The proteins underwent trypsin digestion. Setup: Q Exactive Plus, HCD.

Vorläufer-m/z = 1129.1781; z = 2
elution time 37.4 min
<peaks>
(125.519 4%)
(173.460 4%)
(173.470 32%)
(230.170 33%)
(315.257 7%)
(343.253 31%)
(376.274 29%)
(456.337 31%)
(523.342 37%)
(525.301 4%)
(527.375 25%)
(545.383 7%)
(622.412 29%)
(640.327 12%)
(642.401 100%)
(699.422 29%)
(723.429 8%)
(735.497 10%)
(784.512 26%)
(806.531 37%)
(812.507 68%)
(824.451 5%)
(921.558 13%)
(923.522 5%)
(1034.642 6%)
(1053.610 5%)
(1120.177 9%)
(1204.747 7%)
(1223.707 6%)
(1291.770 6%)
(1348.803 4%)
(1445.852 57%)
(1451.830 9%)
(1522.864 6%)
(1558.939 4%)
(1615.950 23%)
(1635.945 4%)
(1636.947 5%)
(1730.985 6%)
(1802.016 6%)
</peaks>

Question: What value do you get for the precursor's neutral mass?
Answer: First m/z − 1.00728, then × 2: 2256.342 Da.

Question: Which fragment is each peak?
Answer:
* 230.170 = whole tag
* 315.257 = a1
* 343.253 = b1
* 376.274 = y1
* 456.337 = b2
* 523.342 = y2
* 525.301 = PGSGLL internal
* 527.375 = b3
* 622.412 = y3
* 642.401 = b4
* 699.422 = b5
* 723.429 = y12++
* 735.497 = y4
* 784.512 = a6
* 806.531 = y5
* 812.507 = b6
* 921.558 = y6
* 1034.642 = y7
* 1053.610 = b9
* 1120.177 = precursor-H2O++
* 1204.747 = y9
* 1223.707 = b11
* 1291.770 = y10
* 1348.803 = y11
* 1445.852 = y12
* 1451.830 = b13
* 1522.864 = b14
* 1558.939 = y13
* 1615.950 = y14
* 1635.945 = b15
* 1636.947 = b15 13C
* 1730.985 = y15
* 1802.016 = y16

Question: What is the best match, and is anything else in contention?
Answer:
1) (+229.16)-LLAN(+0.98)GLPGSGLLDAIVFK(+229.16) (secure)

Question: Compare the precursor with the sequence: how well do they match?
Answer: Expected m/z 1129.1822; deviation -3.7 ppm.

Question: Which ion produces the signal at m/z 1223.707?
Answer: m/z: 1223.707 | Ion: b11 | Description: the first 11 residues (LLANGLPGSGL), charge 1+